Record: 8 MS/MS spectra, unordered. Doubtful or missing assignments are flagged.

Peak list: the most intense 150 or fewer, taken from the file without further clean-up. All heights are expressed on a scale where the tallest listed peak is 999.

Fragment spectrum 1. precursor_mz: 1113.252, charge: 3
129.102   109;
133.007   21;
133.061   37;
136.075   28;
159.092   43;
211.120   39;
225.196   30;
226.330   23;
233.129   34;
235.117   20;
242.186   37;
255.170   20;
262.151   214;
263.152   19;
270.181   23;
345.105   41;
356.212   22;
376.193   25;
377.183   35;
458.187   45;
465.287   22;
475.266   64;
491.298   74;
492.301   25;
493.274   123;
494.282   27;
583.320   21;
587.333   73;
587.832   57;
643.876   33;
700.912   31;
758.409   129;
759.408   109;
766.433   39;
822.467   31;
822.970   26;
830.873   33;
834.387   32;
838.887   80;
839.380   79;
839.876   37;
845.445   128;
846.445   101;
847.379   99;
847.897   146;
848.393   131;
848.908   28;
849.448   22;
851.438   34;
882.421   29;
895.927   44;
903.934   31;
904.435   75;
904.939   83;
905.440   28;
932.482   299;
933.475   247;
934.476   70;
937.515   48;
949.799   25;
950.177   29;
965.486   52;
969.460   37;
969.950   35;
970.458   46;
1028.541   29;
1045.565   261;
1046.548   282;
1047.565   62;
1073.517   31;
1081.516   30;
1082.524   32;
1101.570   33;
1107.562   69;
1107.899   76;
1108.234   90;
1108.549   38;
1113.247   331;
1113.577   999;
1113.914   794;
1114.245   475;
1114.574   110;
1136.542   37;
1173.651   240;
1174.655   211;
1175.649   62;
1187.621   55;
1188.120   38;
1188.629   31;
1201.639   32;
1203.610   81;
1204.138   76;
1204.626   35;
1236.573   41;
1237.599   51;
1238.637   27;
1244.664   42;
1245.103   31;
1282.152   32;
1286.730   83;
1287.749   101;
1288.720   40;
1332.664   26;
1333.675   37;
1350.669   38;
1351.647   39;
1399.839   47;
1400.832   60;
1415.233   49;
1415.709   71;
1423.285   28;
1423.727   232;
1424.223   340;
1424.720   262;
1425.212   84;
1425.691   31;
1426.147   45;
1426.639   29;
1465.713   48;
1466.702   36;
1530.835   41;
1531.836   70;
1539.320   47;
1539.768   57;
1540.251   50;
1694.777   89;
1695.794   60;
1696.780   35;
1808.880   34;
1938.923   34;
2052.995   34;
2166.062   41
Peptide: [+27.9949]-IITHPNFNGNTLDNDIMLIKLSSPATLNSR (low); or IIT[+27.9949]HPNFNGNTLDNDIMLIKLSSPATLNSR (very low)
The site of the modification is ambiguous.
Peak annotations for the first candidate: 1113.58: p(3+) iso1; 1113.91: p(3+) iso2; 1114.25: p(3+) iso3; 1113.25: p(3+); 932.48: y9; 1045.57: y10; 1173.65: y11; 262.15: y2; 1174.66: y11 iso1; 847.90: b15(2+); 848.39: b15(2+) iso1; 758.41: y7; 845.45: y8; 493.27: b4; 759.41: y7 iso1; 846.45: y8 iso1; 1108.23: p-17(3+) iso2; 1694.78: b15; 1286.73: y12; 904.94: b16(2+) iso1; 1203.61: b21(2+); 838.89: b15-18(2+); 1107.90: p-17(3+) iso1; 904.44: b16(2+); 587.33: y11(2+); 1107.56: p-17(3+); 475.27: b4-18; 1175.65: y11 iso2; 1695.79: b15 iso1; 1400.83: y13 iso1; 587.83: y11(2+) iso1; 965.49: b8; 1237.60: b11; 1465.71: b13; 1399.84: y13; 458.19: internal LDND; 895.93: b16-17(2+); 345.11: internal DND; 1108.55: a10; 1350.67: b12; 1333.68: b12-17; 1136.54: b10; 242.19: internal IK; 851.44: b7; 1938.92: b17; 643.88: y12(2+); 1282.15: b23-17(2+); 822.47: y15(2+); 1028.54: y10-17; 905.44: b16(2+) iso2; 1238.64: b22-17(2+); 494.28: b4 iso1; 1332.66: b12-18; 822.97: y15(2+) iso1; 376.19: y3; 356.21: b3; 235.12: internal HP; 255.17: b2; 263.15: y2 iso1

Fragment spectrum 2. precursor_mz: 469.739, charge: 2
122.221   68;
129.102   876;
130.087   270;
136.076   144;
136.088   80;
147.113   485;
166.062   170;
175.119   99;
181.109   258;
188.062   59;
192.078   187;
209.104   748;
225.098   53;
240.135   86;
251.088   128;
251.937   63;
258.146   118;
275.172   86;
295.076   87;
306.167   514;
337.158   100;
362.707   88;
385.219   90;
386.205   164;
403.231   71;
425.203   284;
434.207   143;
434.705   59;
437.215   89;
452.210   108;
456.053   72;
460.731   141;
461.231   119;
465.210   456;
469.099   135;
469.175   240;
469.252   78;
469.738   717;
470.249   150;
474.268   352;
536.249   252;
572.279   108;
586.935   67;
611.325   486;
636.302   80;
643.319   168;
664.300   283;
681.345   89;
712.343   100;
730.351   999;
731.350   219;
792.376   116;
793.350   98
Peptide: [+27.9949]-EGIHAQQK (moderate)
Peak annotations: 129.10: y1-18; 209.10: internal HA; 469.74: p(2+); 306.17: y5(2+); 611.33: y5; 147.11: y1; 465.21: b4; 474.27: y4; 664.30: b6; 130.09: y1-17; 181.11: internal HA-28; 536.25: b5; 386.21: y3-17; 460.73: p-18(2+); 461.23: p-18(2+) iso1; 258.15: y2-17; 385.22: y3-18; 437.22: a4; 362.71: y6(2+); 275.17: y2; 403.23: y3

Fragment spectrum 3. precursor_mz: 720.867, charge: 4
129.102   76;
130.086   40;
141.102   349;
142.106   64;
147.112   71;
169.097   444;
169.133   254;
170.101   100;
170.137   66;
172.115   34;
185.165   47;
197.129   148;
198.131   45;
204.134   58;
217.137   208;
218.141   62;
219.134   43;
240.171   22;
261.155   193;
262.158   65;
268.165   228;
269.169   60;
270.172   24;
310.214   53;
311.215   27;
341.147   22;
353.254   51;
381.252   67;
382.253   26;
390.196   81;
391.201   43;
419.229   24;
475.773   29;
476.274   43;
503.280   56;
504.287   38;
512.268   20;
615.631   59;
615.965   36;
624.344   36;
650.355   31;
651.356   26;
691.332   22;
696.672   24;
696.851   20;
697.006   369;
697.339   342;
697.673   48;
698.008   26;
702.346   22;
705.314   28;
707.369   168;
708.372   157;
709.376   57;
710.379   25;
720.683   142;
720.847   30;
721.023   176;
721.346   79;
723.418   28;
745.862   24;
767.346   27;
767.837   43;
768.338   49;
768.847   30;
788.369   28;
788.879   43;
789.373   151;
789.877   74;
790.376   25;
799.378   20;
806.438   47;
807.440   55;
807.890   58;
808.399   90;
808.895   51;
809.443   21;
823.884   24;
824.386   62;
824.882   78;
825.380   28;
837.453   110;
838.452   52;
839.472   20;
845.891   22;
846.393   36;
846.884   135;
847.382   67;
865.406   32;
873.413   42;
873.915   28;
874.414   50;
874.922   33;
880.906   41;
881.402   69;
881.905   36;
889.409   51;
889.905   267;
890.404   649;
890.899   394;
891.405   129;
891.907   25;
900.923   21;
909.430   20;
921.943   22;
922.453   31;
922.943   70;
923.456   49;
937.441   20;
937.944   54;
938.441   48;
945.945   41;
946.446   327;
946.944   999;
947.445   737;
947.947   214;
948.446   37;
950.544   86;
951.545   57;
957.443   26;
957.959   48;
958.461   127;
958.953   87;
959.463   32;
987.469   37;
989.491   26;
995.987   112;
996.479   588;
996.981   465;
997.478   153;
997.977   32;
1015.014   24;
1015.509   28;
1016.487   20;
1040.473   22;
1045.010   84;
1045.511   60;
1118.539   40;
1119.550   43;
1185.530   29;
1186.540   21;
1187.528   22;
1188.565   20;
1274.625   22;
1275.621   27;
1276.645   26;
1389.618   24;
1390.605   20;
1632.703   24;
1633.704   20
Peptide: RPQELVNLLSDPDQGVEVTGHFETAK isolated at M+1 (moderate)
Peak annotations: 789.37: y7; 837.45: b7; 808.40: y15(2+) iso1; 950.54: b8; 129.10: y1-18; 147.11: y1; 807.89: y15(2+); 951.55: b8 iso1; 838.45: b7 iso1; 808.90: y15(2+) iso2; 874.41: y8-17 iso1; 476.27: b8(2+) iso1; 1119.55: y21-18(2+); 873.41: y8-17; 1118.54: y10; 130.09: y1-17; 624.34: b5; 865.41: y16(2+); 475.77: b8(2+); 723.42: b6; 1275.62: y12 iso1; 989.49: y9; 790.38: y7 iso1; 419.23: b7(2+); 1274.63: y12; 799.38: y15-17(2+)

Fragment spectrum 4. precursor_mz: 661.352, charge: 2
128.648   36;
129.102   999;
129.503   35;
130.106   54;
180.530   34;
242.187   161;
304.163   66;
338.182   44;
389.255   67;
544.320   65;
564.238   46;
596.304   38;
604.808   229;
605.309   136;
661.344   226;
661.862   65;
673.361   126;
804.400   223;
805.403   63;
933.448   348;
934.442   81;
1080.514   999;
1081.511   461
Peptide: IKFEMEQNLR[+14.0157] (moderate); or IKFEME[+14.0157]QNLR (very low)
The site of the modification is ambiguous.
Species: Homo sapiens
Peak annotations for the first candidate: 1080.51: y8; 1081.51: y8 iso1; 933.45: y7; 604.81: y9(2+); 804.40: y6; 242.19: b2; 605.31: y9(2+) iso1; 673.36: y5; 389.26: b3; 544.32: y4; 805.40: y6 iso1

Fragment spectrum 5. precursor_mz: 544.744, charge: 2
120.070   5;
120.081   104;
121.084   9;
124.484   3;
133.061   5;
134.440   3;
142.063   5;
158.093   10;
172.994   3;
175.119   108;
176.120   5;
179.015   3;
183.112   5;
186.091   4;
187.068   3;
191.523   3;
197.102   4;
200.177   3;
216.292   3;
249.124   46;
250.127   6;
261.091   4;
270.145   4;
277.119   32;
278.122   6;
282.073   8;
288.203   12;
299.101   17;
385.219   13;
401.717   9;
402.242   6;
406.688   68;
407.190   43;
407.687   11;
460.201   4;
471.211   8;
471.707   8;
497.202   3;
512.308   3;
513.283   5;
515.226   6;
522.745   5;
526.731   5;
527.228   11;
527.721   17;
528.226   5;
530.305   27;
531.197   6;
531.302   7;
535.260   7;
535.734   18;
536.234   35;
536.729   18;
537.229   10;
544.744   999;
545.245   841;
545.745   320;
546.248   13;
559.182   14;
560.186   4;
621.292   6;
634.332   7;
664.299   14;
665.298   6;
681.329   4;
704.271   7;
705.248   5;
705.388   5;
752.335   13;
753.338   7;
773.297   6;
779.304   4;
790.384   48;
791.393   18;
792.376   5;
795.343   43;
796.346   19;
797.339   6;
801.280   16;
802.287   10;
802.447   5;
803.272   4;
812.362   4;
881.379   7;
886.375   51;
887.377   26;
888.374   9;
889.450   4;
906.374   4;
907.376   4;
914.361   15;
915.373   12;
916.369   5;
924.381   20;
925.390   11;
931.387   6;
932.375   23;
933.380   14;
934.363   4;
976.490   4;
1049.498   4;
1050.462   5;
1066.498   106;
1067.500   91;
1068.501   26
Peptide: FEMEQNLR and a sodium ion in place of a proton (+21.982 Da), position not fixed by the fragments (high)
Species: Homo sapiens
Peak annotations: 544.74: p(2+); 545.25: p(2+) iso1; 545.75: p(2+) iso2; 175.12: y1; 120.08: imm. F; 406.69: y6(2+); 886.38: a7; 249.12: a2; 795.34: y6-17; 407.19: y6(2+) iso1; 536.23: p-17(2+); 277.12: b2; 530.31: y4; 887.38: a7 iso1; 924.38: y7-17; 796.35: y6-17 iso1; 535.73: p-18(2+); 801.28: b6; 914.36: b7; 559.18: b4; 664.30: y5-17; 385.22: y3-17; 546.25: p(2+) iso3; 288.20: y2; 407.69: y6(2+) iso2; 925.39: y7-17 iso1; 802.29: b6 iso1; 158.09: y1-17; 121.08: imm. F iso1; 888.37: a7 iso2; 471.21: y7(2+); 665.30: y5-17 iso1; 278.12: b2 iso1; 250.13: a2 iso1; 402.24: y3; 176.12: y1 iso1; 513.28: y4-17; 812.36: y6; 681.33: y5; 560.19: b4 iso1; 261.09: internal EM

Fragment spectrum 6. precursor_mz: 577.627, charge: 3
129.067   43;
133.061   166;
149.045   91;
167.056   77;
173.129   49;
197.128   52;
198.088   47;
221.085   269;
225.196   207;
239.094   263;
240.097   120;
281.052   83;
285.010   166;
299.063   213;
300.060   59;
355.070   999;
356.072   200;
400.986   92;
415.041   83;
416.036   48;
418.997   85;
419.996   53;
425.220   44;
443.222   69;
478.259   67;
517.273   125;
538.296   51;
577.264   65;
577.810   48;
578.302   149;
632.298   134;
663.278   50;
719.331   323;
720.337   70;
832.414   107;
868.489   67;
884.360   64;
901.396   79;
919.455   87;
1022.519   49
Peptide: QISNLQQSISDAE[+14.0157]QR (very low); or QISNLQQSISDAEQR[+14.0157] (very low)
The site of the modification is ambiguous.
Peak annotations for the first candidate: 719.33: y6; 632.30: y5; 517.27: y4; 832.41: y7; 919.46: y8; 720.34: y6 iso1; 443.22: b4; 538.30: b5-18

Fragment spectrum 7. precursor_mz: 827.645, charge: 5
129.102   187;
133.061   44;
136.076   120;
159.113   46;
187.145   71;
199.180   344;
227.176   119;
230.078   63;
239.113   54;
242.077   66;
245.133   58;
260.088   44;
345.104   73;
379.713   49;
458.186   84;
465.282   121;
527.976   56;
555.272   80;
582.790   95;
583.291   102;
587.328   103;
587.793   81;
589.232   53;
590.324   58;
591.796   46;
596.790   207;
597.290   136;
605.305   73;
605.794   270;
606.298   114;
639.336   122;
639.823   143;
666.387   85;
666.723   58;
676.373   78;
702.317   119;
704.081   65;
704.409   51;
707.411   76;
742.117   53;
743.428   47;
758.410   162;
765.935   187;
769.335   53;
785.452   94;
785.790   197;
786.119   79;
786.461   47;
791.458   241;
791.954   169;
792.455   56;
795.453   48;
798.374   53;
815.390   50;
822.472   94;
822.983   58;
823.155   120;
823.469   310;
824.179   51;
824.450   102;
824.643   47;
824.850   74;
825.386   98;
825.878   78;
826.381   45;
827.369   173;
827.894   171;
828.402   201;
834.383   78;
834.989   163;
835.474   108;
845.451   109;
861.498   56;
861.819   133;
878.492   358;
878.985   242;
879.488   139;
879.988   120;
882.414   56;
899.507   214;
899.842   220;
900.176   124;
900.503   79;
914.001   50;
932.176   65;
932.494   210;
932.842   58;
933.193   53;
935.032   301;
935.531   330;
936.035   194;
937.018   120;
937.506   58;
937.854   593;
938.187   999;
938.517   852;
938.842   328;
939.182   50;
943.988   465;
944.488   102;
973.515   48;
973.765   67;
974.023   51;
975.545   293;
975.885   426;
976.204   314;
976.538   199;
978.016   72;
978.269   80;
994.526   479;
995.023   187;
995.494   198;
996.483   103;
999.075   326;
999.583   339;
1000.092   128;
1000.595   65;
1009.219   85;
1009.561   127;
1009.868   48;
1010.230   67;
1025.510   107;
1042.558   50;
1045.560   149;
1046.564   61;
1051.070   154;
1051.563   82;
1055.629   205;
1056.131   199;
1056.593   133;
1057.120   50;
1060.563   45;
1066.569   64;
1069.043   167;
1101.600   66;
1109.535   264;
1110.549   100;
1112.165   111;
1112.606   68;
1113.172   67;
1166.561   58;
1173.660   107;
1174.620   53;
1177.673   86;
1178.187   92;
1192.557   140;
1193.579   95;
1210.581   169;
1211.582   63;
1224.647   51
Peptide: IITHPNFN[+0.9840]GNTLDNDIMLIKLSSPATLNSRVATVSLPR (high)
Cleavages seen: 19 of 37; Species: Sus scrofa
Peak annotations: 938.19: y26(3+) iso1; 938.52: y26(3+) iso2; 937.85: y26(3+); 975.89: y27(3+) iso1; 878.49: y17(2+); 199.18: a2; 999.58: y19(2+) iso1; 935.53: y18(2+) iso1; 999.08: y19(2+); 935.03: y18(2+); 975.55: y27(3+); 605.79: b11(2+); 1109.54: b10; 791.46: y15(2+); 899.84: y25(3+) iso1; 899.51: y25(3+); 596.79: b11-18(2+); 1055.63: y20(2+); 1056.13: y20(2+) iso1; 995.49: b9; 785.79: y22(3+) iso1; 936.04: y18(2+) iso2; 791.95: y15(2+) iso1; 1210.58: b11; 1192.56: b11-18; 597.29: b11-18(2+) iso1; 1000.09: y19(2+) iso2; 1009.56: y28(3+) iso1; 900.18: y25(3+) iso2; 465.28: b4; 823.16: y23(3+); 227.18: b2; 606.30: b11(2+) iso1; 1112.17: y21(2+); 825.39: b15-18(2+); 785.45: y22(3+); 1177.67: y22(2+); 666.39: y19(3+); 1009.22: y28(3+); 458.19: internal LDND; 555.27: b10(2+); 900.50: y25(3+) iso3; 786.12: y22(3+) iso2; 676.37: b6; 834.38: b15(2+); 707.41: y13(2+); 345.10: internal DND; 704.08: y20(3+); 1000.60: y19(2+) iso3; 1211.58: b11 iso1; 230.08: internal DN; 666.72: y19(3+) iso1; 245.13: internal IM; 792.46: y15(2+) iso2; 527.98: y15(3+); 861.50: y24(3+); 882.41: b16-17(2+); 239.11: internal TH; 1224.65: b22-18(2+); 704.41: y20(3+) iso1; 786.46: y22(3+) iso3; 743.43: y7

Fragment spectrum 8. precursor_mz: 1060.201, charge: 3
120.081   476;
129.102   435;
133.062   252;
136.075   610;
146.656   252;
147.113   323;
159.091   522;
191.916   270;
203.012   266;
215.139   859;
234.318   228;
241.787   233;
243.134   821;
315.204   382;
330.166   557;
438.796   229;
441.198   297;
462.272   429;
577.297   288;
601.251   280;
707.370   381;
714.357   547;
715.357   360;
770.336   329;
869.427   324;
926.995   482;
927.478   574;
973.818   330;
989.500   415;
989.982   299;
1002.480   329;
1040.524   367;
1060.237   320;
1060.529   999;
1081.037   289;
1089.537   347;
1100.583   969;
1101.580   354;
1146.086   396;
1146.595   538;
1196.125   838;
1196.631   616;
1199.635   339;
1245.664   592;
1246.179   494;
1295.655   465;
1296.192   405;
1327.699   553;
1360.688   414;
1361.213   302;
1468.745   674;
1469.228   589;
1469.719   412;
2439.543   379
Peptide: LESEETVVLEAHGGQ[+0.9840]GTIQVSVTVHDFPAK (very low)
Peak annotations: 1100.58: y10; 215.14: a2; 1196.13: y23(2+); 243.13: b2; 1468.75: y28(2+); 1196.63: y23(2+) iso1; 1245.66: y24(2+); 330.17: b3; 1327.70: y12; 714.36: y6; 120.08: imm. F; 129.10: y1-18; 462.27: y4; 1360.69: y26(2+); 1296.19: y25(2+); 315.20: y3; 715.36: y6 iso1; 1101.58: y10 iso1; 1199.64: y11; 869.43: b8-18; 147.11: y1; 441.20: b4-18; 1081.04: y21-18(2+); 577.30: y5

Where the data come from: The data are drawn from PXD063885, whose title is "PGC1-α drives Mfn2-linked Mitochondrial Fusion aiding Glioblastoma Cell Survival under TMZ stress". This one is from Homo sapiens. enzyme=trypsin. Instrument: Orbitrap Exploris 240 (fragmentation by HCD).